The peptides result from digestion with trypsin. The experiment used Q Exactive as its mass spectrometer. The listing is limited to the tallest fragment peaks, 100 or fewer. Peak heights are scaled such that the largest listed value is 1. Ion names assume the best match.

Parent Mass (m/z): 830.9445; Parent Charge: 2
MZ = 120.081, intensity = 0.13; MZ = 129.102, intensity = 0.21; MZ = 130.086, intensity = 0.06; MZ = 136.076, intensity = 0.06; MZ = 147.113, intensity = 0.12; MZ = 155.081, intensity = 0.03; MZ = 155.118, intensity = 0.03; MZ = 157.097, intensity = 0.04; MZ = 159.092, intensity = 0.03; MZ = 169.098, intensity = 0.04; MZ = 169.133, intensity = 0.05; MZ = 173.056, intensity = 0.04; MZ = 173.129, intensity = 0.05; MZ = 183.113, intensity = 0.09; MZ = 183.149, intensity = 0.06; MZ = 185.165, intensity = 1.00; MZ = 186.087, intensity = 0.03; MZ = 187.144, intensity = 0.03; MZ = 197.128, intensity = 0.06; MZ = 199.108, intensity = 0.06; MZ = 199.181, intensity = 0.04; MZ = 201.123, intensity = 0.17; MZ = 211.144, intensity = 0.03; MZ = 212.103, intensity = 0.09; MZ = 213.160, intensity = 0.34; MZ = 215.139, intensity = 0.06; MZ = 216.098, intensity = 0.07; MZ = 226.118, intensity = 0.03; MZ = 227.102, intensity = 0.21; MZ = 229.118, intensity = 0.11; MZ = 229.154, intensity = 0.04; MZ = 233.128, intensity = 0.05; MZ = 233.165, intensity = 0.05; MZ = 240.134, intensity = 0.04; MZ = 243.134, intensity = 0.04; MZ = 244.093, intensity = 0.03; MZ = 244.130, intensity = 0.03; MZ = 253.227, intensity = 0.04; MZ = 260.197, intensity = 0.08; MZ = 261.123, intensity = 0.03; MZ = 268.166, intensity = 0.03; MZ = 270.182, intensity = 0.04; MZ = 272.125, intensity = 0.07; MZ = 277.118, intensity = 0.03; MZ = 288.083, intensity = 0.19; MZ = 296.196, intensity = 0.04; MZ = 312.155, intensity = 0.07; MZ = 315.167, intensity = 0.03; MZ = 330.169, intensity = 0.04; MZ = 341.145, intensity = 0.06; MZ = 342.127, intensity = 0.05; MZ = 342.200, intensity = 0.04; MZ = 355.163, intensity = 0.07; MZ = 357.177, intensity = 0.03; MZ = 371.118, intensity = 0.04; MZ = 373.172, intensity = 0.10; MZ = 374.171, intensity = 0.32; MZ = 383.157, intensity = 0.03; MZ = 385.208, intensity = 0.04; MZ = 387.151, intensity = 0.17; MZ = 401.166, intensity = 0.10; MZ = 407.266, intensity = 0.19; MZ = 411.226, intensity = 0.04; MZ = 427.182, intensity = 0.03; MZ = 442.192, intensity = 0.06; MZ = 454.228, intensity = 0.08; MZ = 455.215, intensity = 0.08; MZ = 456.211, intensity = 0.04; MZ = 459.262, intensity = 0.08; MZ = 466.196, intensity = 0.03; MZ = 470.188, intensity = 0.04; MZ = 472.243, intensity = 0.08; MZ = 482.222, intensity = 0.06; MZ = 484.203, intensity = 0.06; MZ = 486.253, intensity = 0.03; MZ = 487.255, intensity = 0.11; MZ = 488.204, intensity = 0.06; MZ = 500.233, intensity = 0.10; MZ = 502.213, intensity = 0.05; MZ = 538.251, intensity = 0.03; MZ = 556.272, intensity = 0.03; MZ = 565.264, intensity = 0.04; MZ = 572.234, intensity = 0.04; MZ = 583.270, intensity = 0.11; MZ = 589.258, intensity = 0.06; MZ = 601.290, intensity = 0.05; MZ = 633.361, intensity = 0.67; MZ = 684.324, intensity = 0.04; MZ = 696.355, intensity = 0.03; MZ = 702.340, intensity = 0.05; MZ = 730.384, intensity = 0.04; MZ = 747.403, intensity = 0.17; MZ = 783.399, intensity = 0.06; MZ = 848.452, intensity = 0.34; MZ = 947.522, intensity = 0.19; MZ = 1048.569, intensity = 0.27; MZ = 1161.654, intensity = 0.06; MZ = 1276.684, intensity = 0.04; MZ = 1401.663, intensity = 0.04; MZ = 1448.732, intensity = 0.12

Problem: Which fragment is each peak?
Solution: 147.113 y1 +K, 260.197 y2 +I, 407.266 y3 +F, 633.361 y5 +PE, 747.403 y6 +N, 848.452 y7 +T, 947.522 y8 +V, 1048.569 y9 +T, 1161.654 y10 +L, 1276.684 y11 +D, 696.355 y12^2+ +D, 1448.732 y13 +G, 213.160 b2 +IV, 270.182 b3 +G, 385.208 b4 +D, 500.233 b5 +D, 129.102 y1-18, 130.086 y1-17, 730.384 y6-17, 482.222 b5-18, 185.165 a2, 472.243 a5, 157.097 int(VG), 173.056 int(GD), 173.129 int(TV-28), 183.113 int(TV-18), 187.144 int(LT-28), 197.128 int(LT-18), 199.108 int(PE-28), 201.123 int(TV), 212.103 int(NP), 215.139 int(LT), 216.098 int(TN), 227.102 int(PE), 229.118 int(DL), 272.125 int(VGD), 277.118 int(EF), 288.083 int(GDD), 312.155 int(DLT-18), 315.167 int(VTN), 330.169 int(DLT), 341.145 int(NPE), 374.171 int(PEF), 387.151 int(VGDD), 401.166 int(GDDL), 442.192 int(TNPE), 487.255 int(PEFI), 120.081 F immonium

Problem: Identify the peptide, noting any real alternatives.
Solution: {"IVGDDLTVTNPEFIK": "99%"}

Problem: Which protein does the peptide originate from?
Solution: Enolase (ENO, Q9HDT3, Alternaria alternata), residues 319 to 333; number of other genes with the same peptide: 2.

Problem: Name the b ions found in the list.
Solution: b2, b3, b4 and b5.

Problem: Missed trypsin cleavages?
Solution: No, none.

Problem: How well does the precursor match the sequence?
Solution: +1.5 ppm, based on a calculated m/z of 830.9433.